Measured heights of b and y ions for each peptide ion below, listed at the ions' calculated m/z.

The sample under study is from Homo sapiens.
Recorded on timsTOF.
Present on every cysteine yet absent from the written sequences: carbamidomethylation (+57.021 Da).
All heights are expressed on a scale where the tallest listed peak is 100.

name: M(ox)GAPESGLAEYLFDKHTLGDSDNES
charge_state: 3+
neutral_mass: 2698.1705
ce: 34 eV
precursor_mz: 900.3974
x: [276.101, 464.162, 502.197, 589.229, 666.221, 732.815, 759.334, 836.327, 870.889, 932.433, 937.375, 988.975, 1055.982, 1074.999, 1099.498, 1164.019, 1176.028, 1212.546, 1248.064, 1276.575]
rel: [100.0, 17.5, 22.4, 14.6, 32.6, 11.3, 8.6, 7.6, 29.4, 7.0, 21.3, 13.5, 22.1, 22.9, 13.5, 10.5, 22.1, 69.8, 29.4, 21.0]
ion: ["b3", "y4", "b5", "b6", "y6", "y13^2+", "b8", "y8", "y15^2+", "b17^2+", "y9", "b18^2+", "y19^2+", "b20^2+", "y20^2+", "y21^2+", "b22^2+", "y22^2+", "y23^2+", "y24^2+"]

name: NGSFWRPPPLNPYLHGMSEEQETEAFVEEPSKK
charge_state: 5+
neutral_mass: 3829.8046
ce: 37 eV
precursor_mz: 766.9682
x: [275.208, 408.727, 459.293, 482.261, 582.301, 588.335, 633.823, 717.378, 748.353, 816.446, 820.423, 890.418, 963.515, 999.454, 1026.499, 1027.965, 1034.552, 1152.595, 1163.594, 1264.642]
rel: [90.3, 46.3, 26.9, 100.0, 91.8, 48.5, 51.5, 28.4, 54.5, 82.1, 37.3, 62.7, 67.9, 38.8, 58.2, 70.9, 47.8, 20.2, 40.3, 46.3]
ion: ["y2", "y7^2+", "y4", "y8^2+", "y10^2+", "y5", "b11^2+", "y6", "b6", "y7", "b14^2+", "y15^2+", "y8", "y17^2+", "b18^2+", "y18^2+", "y9", "b10", "y10", "y11"]

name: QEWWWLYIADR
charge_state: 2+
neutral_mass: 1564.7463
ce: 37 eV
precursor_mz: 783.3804
x: [258.108, 290.146, 361.183, 444.188, 474.267, 630.267, 637.330, 750.414, 816.346, 929.430, 936.494, 1092.494, 1122.573, 1308.652]
rel: [30.0, 32.6, 94.3, 72.6, 50.9, 81.3, 42.6, 73.5, 31.7, 21.3, 100.0, 15.2, 73.9, 34.4]
ion: ["b2", "y2", "y3", "b3", "y4", "b4", "y5", "y6", "b5", "b6", "y7", "b7", "y8", "y9"]

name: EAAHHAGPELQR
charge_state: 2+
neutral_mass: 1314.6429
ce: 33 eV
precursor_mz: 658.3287
x: [409.183, 545.304, 546.242, 617.279, 642.357, 674.300, 699.378, 770.416, 907.474]
rel: [67.6, 40.0, 35.9, 100.0, 67.6, 57.2, 48.3, 51.7, 44.8]
ion: ["b4", "y4", "b5", "b6", "y5", "b7", "y6", "y7", "y8"]